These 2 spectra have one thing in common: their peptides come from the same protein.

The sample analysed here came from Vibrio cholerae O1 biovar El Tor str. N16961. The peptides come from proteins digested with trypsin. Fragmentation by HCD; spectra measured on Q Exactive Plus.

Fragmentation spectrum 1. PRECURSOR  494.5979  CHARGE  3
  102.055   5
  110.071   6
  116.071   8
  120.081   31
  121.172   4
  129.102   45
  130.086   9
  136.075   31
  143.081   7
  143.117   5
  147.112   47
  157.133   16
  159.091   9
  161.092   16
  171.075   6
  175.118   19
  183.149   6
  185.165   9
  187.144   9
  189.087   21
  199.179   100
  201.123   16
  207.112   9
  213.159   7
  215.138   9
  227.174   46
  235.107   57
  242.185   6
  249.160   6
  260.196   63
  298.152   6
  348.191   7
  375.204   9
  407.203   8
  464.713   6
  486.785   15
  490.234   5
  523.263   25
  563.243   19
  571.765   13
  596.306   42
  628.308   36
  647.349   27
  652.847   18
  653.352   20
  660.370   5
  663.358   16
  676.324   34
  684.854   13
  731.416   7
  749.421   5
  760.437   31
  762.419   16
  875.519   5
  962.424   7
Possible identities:
1. ILIVDDFSTM(+15.99)RR (high)
Fragment assignments: 175.118 y1, 407.203 y6^2, 464.713 y7^2, 571.765 y9^2, 628.308 y10^2, 684.854 y11^2, 227.174 b2, 375.204 y6-CH4SO^2, 596.306 y10-CH4SO^2, 652.847 y11-CH4SO^2, 199.179 a2, 120.081 imm. F, 653.352 y11-CH4SO^2+i

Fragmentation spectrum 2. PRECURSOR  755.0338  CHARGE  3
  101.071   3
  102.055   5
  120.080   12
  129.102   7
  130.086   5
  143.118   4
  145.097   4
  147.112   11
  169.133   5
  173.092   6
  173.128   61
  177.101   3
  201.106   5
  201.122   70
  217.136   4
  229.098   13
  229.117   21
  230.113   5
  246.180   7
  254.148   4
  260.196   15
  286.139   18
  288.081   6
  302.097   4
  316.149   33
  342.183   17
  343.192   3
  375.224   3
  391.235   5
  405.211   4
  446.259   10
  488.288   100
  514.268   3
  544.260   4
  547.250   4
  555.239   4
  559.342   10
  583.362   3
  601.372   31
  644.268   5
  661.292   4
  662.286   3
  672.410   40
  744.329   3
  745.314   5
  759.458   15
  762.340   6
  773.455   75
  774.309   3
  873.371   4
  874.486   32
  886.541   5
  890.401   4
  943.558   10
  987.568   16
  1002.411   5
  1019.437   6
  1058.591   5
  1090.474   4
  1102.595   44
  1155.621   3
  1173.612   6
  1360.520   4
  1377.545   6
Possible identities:
1. DLGFNNTQEADDGLTALPMLK (high)
Fragment assignments: 147.112 y1, 260.196 y2, 391.235 y3, 488.288 y4, 601.372 y5, 672.410 y6, 773.455 y7, 886.541 y8, 943.558 y9, 1058.591 y10, 1173.612 y11, 229.117 b2, 286.139 b3, 547.250 b5, 661.292 b6, 762.340 b7, 890.401 b8, 1019.437 b9, 1090.474 b10, 1377.545 b13, 129.102 y1-H2O, 130.086 y1-NH3, 644.268 b6-NH3, 744.329 b7-H2O, 745.314 b7-NH3, 873.371 b8-NH3, 1002.411 b9-NH3, 1360.520 b13-NH3, 201.122 a2, 145.097 int(TA-CO), 173.092 int(TA), 201.106 int(PM-CO), 229.098 int(PM), 230.113 int(TQ), 288.081 int(DDG), 302.097 int(ADD), 342.183 int(LPM), 101.071 imm. Q, 102.055 imm. E, 120.080 imm. F

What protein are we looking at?
Chemotaxis protein CheY-3 (VC_2065, Q9KQD5).

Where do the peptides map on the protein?
ILIVDDFSTMRR (11-22), DLGFNNTQEADDGLTALPMLK (30-50).

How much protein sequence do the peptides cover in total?
A total of 33 of 130 residues (25%).